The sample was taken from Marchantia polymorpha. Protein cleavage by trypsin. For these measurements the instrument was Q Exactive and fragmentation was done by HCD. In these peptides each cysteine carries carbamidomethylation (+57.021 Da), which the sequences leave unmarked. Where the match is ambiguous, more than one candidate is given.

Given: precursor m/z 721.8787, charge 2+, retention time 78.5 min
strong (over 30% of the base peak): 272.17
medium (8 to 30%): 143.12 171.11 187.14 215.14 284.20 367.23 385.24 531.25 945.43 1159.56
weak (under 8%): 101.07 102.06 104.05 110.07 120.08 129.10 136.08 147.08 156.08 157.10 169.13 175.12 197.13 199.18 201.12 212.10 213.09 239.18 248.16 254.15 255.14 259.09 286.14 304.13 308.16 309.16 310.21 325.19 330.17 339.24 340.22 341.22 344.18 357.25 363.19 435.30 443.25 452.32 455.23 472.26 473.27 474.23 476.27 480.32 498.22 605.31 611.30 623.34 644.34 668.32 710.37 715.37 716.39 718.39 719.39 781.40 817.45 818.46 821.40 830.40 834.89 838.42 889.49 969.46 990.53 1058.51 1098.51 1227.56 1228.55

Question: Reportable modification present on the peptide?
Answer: No modifications to list.

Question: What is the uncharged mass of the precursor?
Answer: Multiplying (m/z − 1.00728) by 2 gives a neutral mass of 1441.743 Da.

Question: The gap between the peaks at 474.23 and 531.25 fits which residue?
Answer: That is a gap of 57.02, so it matches glycine (G) (residue mass 57.02).

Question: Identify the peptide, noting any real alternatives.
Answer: GLLTIDDALGSDPR, probability 99%

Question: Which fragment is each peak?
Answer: 175.12 (y1 +R); 272.17 (y2 +P); 474.23 (y4 +SD); 531.25 (y5 +G); 644.34 (y6 +L); 715.37 (y7 +A); 830.40 (y8 +D); 945.43 (y9 +D); 1058.51 (y10 +I); 1159.56 (y11 +T); 171.11 (b2 +GL); 284.20 (b3 +L); 385.24 (b4 +T); 255.14 (y2-NH3); 367.23 (b4-H2O); 480.32 (b5-H2O); 710.37 (b7-H2O); 143.12 (a2); 357.25 (a4); 187.14 (int LT-CO); 197.13 (int LT-H2O); 213.09 (int DP); 215.14 (int LT); 330.17 (int TID); 443.25 (int LTID)

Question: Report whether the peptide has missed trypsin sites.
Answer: Missed cleavages: none.

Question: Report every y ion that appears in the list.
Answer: y1, y2, y4, y5, y6, y7, y8, y9, y10 and y11.

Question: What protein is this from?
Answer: Peroxidase (AXG93_2318s1390, A0A176VQ06), residues 267 to 280.